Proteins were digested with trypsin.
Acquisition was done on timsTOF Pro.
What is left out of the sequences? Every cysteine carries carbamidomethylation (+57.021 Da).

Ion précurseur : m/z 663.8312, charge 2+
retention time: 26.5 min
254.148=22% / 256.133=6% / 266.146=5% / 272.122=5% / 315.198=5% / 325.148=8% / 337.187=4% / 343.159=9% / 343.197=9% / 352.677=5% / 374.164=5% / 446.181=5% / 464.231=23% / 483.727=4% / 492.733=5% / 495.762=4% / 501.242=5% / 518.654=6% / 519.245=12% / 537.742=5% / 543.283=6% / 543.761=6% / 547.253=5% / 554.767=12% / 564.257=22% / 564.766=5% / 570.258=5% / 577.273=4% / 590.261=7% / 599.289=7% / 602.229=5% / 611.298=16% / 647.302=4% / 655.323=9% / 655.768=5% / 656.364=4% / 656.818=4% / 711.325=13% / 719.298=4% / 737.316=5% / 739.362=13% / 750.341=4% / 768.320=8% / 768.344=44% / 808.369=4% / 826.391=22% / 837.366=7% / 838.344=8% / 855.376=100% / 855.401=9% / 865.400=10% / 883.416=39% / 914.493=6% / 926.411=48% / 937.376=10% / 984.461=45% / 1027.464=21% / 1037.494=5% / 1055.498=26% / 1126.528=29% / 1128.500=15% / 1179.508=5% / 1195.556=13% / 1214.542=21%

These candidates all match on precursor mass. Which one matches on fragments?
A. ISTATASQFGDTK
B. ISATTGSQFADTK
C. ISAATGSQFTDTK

Answer: C
Matched ions (b and y): 1 for A, 2 for B and 10 for C.

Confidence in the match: confident, 99%
Marked peaks: 464.231 (y4), 611.298 (y5), 739.362 (y6), 826.391 (y7), 883.416 (y8), 984.461 (y9), 492.733 (y9++), 1055.498 (y10), 1126.528 (y11), 343.197 (b4), 808.369 (y7-H2O), 865.400 (y8-H2O), 483.727 (y9-H2O++), 1037.494 (y10-H2O), 519.245 (y10-H2O++), 554.767 (y11-H2O++), 1195.556 (y12-H2O), 254.148 (b3-H2O), 655.323 (prec-NH3++), 374.164 (TGSQ internal)
Apparently also in the isolation window: ISTTASGFTCQR, 2+, precursor 664.82. Ions: 564.257 (y4), 711.325 (y5), 768.344 (y6), 855.376 (y7), 926.411 (y8), 1027.464 (y9), 1128.500 (y10)